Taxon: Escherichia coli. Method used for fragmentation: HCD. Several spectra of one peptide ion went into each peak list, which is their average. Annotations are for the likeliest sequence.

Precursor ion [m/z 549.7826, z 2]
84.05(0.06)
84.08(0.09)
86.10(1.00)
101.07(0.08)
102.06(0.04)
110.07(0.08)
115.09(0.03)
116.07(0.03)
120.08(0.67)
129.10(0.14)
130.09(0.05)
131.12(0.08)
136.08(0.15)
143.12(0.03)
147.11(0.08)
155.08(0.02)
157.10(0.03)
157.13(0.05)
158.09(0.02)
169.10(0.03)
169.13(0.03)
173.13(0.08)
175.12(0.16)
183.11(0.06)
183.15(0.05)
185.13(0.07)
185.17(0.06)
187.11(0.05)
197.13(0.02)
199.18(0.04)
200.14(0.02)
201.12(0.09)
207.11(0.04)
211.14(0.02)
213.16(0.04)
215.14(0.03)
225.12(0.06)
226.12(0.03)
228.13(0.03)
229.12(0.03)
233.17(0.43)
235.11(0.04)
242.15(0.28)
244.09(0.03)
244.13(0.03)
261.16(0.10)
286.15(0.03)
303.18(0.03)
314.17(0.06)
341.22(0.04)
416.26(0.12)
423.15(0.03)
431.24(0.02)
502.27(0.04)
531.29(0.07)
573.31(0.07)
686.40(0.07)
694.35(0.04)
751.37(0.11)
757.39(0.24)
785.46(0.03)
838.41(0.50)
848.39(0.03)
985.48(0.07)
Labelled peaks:
84.05 imm(Q-NH3)
86.10 imm(L/I)
101.07 imm(Q)
120.08 imm(F)
136.08 imm(Y)
158.09 y1-NH3
175.12 y1
201.12 internal DI-CO
207.11 internal FS-CO
229.12 internal DI
233.17 a2
235.11 internal FS
242.15 internal IQ
261.16 b2
286.15 y2-NH3
303.18 y2
416.26 y3
423.15 internal SGYD
531.29 y4
694.35 y5
751.37 y6
838.41 y7
985.48 y8
Proposed sequence: LFSGYDIQR [0.99]
PTMs: none; Share of listed intensity explained: 66%; Bond coverage: 8 of 8; Protein match: 6-phosphogluconate phosphatase (yieH, P31467); Stretches of unproven order: none